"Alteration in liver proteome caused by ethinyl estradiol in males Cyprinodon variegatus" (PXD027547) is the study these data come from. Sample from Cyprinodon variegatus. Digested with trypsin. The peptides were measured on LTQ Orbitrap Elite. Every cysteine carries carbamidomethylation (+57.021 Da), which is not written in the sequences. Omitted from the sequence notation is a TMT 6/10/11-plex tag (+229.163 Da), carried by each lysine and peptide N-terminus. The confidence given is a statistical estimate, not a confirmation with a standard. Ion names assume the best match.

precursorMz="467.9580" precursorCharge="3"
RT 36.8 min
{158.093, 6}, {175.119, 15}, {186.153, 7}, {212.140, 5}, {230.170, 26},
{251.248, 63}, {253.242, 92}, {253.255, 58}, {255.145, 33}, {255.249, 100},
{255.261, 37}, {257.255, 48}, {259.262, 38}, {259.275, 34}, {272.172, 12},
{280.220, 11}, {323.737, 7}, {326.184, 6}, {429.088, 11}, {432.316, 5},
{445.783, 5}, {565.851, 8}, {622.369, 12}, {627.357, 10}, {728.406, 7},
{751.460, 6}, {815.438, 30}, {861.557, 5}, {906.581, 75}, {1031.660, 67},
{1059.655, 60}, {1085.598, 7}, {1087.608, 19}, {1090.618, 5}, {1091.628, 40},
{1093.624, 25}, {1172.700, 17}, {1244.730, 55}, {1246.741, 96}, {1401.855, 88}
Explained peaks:
175.119: y1 +R
272.172: y2 +P
627.357: y6
728.406: y7 +T
815.438: y8 +S
565.851: b7++
158.093: y1-NH3
255.145: y2-NH3
1401.855: precursor
230.170: whole tag
Rank 1: KSTGQLGPR
Conf.: 90%
Could also be: n/a
PTMs: only the fixed ones | Molecular formula: C55[13C]8H110N16[15N]2O17 | Precursor mass error: +1.2 ppm | Matched intensity: 19% | Protein: Furry homolog a (Drosophila) (A0A3Q2E335) | Residues: 1957-1965 | Protein's organism: Cyprinodon variegatus | Neutral mass: 1400.852 Da